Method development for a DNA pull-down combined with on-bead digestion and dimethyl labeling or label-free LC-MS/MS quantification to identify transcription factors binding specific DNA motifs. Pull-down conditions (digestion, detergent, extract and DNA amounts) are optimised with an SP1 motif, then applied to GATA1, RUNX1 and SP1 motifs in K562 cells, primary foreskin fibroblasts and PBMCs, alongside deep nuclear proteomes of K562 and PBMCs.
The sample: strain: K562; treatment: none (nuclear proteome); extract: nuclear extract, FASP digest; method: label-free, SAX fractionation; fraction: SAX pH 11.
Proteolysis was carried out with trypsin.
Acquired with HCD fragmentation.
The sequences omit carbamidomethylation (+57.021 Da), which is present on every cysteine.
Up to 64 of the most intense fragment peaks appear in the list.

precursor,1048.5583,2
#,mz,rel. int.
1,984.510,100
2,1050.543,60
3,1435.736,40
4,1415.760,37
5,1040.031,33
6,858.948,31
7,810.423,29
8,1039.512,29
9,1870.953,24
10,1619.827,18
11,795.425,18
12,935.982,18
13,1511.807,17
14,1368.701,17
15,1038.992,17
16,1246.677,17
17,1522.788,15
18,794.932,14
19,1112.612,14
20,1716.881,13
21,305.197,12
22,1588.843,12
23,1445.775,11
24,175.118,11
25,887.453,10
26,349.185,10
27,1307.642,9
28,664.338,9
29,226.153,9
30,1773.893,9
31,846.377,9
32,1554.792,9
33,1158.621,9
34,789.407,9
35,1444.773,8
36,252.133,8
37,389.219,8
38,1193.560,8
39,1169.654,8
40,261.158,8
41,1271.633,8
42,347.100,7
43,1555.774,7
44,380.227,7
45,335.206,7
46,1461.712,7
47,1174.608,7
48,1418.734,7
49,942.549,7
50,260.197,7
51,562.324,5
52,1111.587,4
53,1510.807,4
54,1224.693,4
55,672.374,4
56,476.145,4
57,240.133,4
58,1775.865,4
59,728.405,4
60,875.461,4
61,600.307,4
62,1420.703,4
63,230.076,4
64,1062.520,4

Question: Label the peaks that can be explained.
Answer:
m/z 175.118: y(1)
m/z 226.153: b(2)
m/z 252.133: int. PPG
m/z 305.197: b(3)-H2O
m/z 349.185: int. PPGP
m/z 380.227: b(4)
m/z 389.219: int. PPPP
m/z 672.374: b(14)++
m/z 728.405: b(8)
m/z 810.423: y(15)++
m/z 858.948: y(16)++
m/z 887.453: y(17)++
m/z 935.982: y(18)++
m/z 984.510: y(19)++
m/z 1040.031: p-NH3++
m/z 1174.608: y(10)
m/z 1368.701: y(12)
m/z 1522.788: y(14)
m/z 1619.827: y(15)
m/z 1716.881: y(16)
m/z 1773.893: y(17)
m/z 1870.953: y(18)

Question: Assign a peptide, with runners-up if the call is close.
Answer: KPPGPPPGPPPPQVVQMYGR
Conf.: 99%

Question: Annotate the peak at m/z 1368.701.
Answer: m/z 1368.701 is due to y(12), that is, the last 12 residues (PPPPQVVQMYGR), charge 1+.